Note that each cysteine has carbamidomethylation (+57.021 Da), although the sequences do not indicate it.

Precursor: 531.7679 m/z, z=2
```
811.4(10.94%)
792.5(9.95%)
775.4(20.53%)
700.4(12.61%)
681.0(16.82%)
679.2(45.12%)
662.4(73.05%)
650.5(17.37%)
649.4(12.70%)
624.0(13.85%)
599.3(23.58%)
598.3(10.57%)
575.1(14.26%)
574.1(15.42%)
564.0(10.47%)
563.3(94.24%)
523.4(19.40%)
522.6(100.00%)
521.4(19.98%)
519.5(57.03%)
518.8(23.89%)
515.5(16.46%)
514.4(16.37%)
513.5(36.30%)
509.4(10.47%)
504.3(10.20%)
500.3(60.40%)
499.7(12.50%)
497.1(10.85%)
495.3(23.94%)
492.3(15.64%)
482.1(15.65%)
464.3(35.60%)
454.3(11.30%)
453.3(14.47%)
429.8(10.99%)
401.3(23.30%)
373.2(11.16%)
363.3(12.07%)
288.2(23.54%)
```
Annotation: y3 +SEK (363.3), y4 +T (464.3), y5 +V (563.3), y6 +V (662.4), y7 +L (775.4), b3 +DGD (288.2), b4 +L (401.3), b5 +V (500.3), b6 +V (599.3), b7 +T (700.4), a4 (373.2), precursor-H2O^2 (522.6)
Sequences that fit:
1) DGDLVVTSEK, almost certain
Mods: none | Formula: C44H75N11O19 | Bonds covered: 5 of 9 | Measured neutral mass: 1061.521 Da | Stretches of unproven order: D1-D3, S8-K10

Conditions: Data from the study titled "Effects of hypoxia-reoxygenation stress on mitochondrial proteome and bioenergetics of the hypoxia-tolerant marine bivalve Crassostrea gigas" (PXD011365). The sample derives from Magallana gigas. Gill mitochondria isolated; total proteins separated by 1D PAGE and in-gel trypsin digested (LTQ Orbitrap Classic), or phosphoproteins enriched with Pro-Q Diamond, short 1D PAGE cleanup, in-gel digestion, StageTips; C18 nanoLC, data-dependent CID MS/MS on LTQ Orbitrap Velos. Sample conditions: material: gill mitochondria; extract: phosphoprotein-enriched mitochondrial proteins. The sample was digested using trypsin. The fragment scans are low resolution (about ±0.5 m/z).